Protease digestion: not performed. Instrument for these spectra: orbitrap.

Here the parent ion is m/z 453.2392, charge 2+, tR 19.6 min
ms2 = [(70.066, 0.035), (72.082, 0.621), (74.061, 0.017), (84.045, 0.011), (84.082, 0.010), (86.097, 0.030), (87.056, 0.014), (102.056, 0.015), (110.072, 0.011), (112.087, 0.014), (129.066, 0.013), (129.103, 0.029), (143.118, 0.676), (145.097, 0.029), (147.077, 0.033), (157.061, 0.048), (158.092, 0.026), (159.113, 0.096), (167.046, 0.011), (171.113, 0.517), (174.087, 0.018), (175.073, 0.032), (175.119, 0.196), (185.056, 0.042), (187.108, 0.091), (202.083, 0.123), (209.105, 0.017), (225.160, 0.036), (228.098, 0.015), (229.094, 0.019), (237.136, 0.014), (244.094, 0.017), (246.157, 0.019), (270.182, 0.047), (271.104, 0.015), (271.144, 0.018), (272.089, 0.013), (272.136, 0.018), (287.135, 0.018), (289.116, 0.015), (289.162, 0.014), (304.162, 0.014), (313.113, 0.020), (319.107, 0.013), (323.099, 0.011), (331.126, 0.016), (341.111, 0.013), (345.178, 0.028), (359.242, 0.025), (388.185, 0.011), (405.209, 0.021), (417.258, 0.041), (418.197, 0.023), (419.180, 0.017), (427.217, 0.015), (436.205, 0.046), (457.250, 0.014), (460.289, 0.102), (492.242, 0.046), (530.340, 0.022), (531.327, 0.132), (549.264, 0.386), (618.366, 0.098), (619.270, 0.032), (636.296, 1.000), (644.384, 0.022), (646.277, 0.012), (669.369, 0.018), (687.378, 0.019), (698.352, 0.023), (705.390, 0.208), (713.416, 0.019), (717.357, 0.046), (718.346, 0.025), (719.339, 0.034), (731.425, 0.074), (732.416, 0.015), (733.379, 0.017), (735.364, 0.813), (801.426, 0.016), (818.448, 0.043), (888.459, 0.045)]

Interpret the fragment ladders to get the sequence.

A precursor at m/z 453.2392 with charge 2+ means a neutral mass of 904.464 Da.

y series | from C-terminus | start H2O + H+ (19.018):
y1 175.119: +156.101 = R
y2 304.162: +129.043 = E
y3 405.209: +101.047 = T
y4 492.242: +87.033 = S
y5 549.264: +57.022 = G
y6 636.296: +87.032 = S
y7 735.364: +99.068 = V
Gap between the last y ion and the whole peptide (MH+): 170.11 = maybe A + V, or G + L/I; order not shown

b fragments, read from the N-terminus, starting with one proton (1.007):
b2 171.113: +170.106 = maybe A + V, or G + L/I; order not shown
b3 270.182: +99.069 = V

These steps get as far as [gap 170.106]VSGSTER, leaving the gaps open.

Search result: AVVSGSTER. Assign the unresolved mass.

AV accounts for the 170.106 gap (calc. 170.106).
Whole peptide: calculated 904.461 Da, measured 904.464.

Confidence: near certain
Peak identities:
- 72.082: immonium V
- 74.061: immonium T
- 84.045: immonium E-H2O
- 102.056: immonium E
- 112.087: immonium R-NH3
- 143.118: a2
- 158.092: y1-NH3
- 159.113: int(VS-CO)
- 171.113: b2
- 175.119: y1
- 187.108: int(VS)
- 270.182: b3
- 287.135: y2-NH3
- 304.162: y2
- 388.185: y3-NH3
- 405.209: y3
- 492.242: y4
- 549.264: y5
- 619.270: y6-NH3
- 636.296: y6
- 717.357: y7-H2O
- 735.364: y7